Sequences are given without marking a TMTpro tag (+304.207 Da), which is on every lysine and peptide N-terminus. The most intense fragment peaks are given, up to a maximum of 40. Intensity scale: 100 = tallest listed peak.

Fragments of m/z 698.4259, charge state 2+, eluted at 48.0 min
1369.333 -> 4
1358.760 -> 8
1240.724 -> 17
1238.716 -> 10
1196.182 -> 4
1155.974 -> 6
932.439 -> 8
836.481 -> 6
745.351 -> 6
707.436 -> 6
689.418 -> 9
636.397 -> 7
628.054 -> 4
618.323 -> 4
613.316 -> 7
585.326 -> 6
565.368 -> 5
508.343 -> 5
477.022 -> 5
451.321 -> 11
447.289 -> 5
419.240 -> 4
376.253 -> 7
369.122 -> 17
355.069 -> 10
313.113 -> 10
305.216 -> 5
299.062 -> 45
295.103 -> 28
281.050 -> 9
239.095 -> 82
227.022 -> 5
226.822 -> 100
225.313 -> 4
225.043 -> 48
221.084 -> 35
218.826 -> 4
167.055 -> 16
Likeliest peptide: AAIEAAGGK (75%); alternatively AALEAAGGK (15%)
Neutral mass: 1394.837 Da
Annotated peaks (top candidate): y(1) (451.321) | y(2) (508.343) | y(3) (565.368) | y(4) (636.397) | y(5) (707.436) | y(6) (836.481) | b(1) (376.253) | b(2) (447.289) | b(4) (689.418) | whole tag (305.216)

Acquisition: Cleaved with trypsin. MS/MS acquired on Orbitrap Fusion Lumos.